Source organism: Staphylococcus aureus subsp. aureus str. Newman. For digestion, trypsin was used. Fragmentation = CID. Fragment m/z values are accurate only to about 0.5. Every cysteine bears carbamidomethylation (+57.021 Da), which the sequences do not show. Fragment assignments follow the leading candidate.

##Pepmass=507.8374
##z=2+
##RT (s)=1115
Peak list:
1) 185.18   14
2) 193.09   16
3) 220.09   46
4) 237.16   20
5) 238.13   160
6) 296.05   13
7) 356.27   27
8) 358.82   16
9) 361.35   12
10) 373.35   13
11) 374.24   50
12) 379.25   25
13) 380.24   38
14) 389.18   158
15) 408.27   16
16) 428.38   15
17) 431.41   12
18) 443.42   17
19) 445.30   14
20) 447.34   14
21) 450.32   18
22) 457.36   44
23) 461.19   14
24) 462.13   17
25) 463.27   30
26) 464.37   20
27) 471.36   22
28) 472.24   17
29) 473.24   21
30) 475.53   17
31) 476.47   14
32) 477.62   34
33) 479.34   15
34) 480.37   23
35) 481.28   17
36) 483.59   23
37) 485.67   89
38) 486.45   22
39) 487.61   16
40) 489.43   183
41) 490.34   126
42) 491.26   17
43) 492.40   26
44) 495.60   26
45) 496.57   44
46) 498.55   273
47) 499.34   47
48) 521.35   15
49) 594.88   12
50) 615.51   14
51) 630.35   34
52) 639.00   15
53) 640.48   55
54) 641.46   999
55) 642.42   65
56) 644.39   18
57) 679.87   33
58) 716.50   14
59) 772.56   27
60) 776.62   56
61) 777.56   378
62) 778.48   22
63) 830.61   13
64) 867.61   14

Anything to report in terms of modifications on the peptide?
Yes, report a heavy SILAC label on K2, a heavy SILAC label on K3 and a heavy SILAC label on R8.

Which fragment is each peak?
641.46 y5; 777.56 y6 +K(+8); 389.18 y6++; 457.36 y7++ +K(+8); 238.13 b2 +TK(+8); 374.24 b3 +K(+8); 471.36 b4 +P; 220.09 b2-H2O; 356.27 b3-H2O; 498.55 precursor-H2O++; 642.42 y5 M+1; 778.48 y6 M+1

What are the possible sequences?
TK(+8)K(+8)PVIFR(+10) (99%)

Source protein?
Isoleucine--tRNA ligase (ileS, A6QG93), residues 400 to 407.

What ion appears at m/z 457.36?
Ion y7++ is the peak at m/z 457.36: the last 7 residues (KKPVIFR), charge 2+.